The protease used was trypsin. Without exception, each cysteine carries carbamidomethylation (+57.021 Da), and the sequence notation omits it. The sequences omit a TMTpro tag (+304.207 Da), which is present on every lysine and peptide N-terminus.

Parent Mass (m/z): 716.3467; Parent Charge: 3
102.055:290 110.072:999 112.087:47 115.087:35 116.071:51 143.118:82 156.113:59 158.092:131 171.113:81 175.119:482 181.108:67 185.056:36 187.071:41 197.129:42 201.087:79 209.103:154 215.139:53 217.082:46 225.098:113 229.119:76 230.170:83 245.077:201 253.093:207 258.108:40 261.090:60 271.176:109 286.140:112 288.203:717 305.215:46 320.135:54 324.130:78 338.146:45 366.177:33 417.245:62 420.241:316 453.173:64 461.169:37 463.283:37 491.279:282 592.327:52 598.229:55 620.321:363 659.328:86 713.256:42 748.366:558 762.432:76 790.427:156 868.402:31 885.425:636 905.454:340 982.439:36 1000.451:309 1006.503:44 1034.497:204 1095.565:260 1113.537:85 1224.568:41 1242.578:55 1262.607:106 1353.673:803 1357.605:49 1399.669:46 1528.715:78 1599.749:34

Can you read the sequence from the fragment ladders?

The precursor ion (m/z 716.3467, charge 3+) has a neutral mass of 2146.018 Da.

y ions, from the C-terminus, starting at water plus a proton (19.018):
y1 175.119: +156.101 = R
y2 288.203: +113.084 = L/I
y3 417.245: +129.042 = E
y 748.366: +331.121 = a gap, not read here
y 885.425: +137.059 = H
y 1000.451: +115.026 = D
y 1113.537: +113.086 = L/I
y 1242.578: +129.041 = E
y 1357.605: +115.027 = D
From the last y ion up to MH+: 789.42 = a gap, not read here

From the N-terminus, the b series, with one proton (1.007) as its origin:
b1 420.241: +419.234 = D with the terminal +304.21
b2 491.279: +71.038 = A
b3 620.321: +129.042 = E
b5 790.427: +170.106 = tentatively A + V, or G + L/I, order unknown
b6 905.454: +115.027 = D
b7 1034.497: +129.043 = E
b9 1262.607: +228.110 = tentatively D + L/I, or E + V, or M + P, order unknown
b10 1399.669: +137.062 = H
b12 1599.749: +200.080 = tentatively A + E, order unknown

From b 1599.749, y 417.245 and the neutral mass: 131.04 = M

These steps get as far as DAE<gap 170.106>DELDH<gap 200.080>MELR, leaving the gaps open. Any L could be I.

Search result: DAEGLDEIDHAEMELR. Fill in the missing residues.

170.106 = GL (calculated 170.106)
200.080 = AE (calculated 200.080)
Peptide mass: 2146.017 Da (calculated).

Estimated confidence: confident
Fragment assignments: 175.119 is y1, 288.203 is y2, 417.245 is y3, 748.366 is y6, 885.425 is y7, 1000.451 is y8, 1113.537 is y9, 1242.578 is y10, 1357.605 is y11, 420.241 is b1, 491.279 is b2, 620.321 is b3, 790.427 is b5, 905.454 is b6, 1034.497 is b7, 1262.607 is b9, 1399.669 is b10, 1599.749 is b12, 158.092 is y1-NH3, 271.176 is y2-NH3, 366.177 is y6-NH3^2, 868.402 is y7-NH3, 982.439 is y8-H2O, 1224.568 is y10-H2O, 659.328 is b4-H2O, 463.283 is a2, 592.327 is a3, 762.432 is a5, 1006.503 is a7, 143.118 is int(GL-CO), 171.113 is int(GL), 181.108 is int(HA-CO), 187.071 is int(EG), 201.087 is int(AE), 209.103 is int(HA), 217.082 is int(DE-CO), 225.098 is int(DH-CO), 229.119 is int(LD), 245.077 is int(DE), 253.093 is int(DH), 258.108 is int(AEG), 261.090 is int(EM), 286.140 is int(GLD), 320.135 is int(HAE-H2O), 324.130 is int(DHA), 338.146 is int(HAE), 453.173 is int(DHAE), 461.169 is int(AEME), 102.055 is immonium E, 110.072 is immonium H, 112.087 is immonium R-NH3, 305.215 is tag ion